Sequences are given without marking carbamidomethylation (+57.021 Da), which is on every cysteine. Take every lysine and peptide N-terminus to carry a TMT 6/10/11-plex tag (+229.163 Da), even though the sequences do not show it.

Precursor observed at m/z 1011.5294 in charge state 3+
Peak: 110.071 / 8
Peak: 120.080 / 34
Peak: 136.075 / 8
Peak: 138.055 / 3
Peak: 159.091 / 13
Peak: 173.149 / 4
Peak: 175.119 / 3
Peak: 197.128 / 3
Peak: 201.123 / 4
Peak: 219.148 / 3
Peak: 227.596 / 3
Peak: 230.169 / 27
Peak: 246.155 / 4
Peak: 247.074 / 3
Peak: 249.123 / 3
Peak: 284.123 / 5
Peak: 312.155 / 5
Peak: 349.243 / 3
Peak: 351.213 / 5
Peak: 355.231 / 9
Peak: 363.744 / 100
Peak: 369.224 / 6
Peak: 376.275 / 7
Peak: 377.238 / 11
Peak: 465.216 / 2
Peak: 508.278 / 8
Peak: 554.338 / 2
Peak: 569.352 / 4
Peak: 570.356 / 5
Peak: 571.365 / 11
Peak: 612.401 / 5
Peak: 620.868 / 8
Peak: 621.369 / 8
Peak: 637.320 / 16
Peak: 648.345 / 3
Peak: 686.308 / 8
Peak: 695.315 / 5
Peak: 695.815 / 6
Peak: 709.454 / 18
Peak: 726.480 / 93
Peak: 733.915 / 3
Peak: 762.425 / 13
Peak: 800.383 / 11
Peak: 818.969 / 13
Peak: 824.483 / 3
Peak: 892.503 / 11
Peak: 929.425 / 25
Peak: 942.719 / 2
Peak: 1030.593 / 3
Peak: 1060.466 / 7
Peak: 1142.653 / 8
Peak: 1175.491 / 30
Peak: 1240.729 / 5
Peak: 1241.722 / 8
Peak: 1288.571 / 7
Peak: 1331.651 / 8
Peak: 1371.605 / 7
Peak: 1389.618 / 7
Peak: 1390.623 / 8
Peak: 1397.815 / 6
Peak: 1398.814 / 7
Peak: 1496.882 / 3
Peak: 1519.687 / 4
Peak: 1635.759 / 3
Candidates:
  FMEYEMDLTFVGVVGMLDPPRK, high
Modifications: only the fixed ones | Molecular formula: C133[13C]8H220N28[15N]2O37S3 | Precursor error: +1.2 ppm | Organism: Mus musculus
What each peak is: F immonium (120.080), Y immonium (136.075), intact tag (230.169), internal MD (247.074), internal TF (249.123), a1+ (349.243), internal PPR (351.213), y4-NH3++ (355.231), y4++ (363.744), y1+ (376.275), b1+ (377.238), b2+ (508.278), y3-NH3+ (612.401), y9++ (621.369), b3+ (637.320), y4-NH3+ (709.454), y4+ (726.480), b4+ (800.383), y5-NH3+ (824.483), b5+ (929.425), b6+ (1060.466), y8+ (1142.653), b7+ (1175.491), y9+ (1241.722), b8+ (1288.571), b9-H2O+ (1371.605), b9+ (1389.618), b9+ iso1 (1390.623), y11+ (1397.815), y11+ iso1 (1398.814), y12+ (1496.882), b11+ (1635.759)

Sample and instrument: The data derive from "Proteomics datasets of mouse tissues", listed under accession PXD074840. Sample from Mus musculus. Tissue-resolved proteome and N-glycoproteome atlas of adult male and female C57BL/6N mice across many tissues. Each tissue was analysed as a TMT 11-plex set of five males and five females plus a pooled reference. Sample details: strain: C57BL/6N; sex: male and female mixed in TMT set. Cleaved with trypsin. Instrument used: Orbitrap Exploris 240. Fragmentation used: HCD.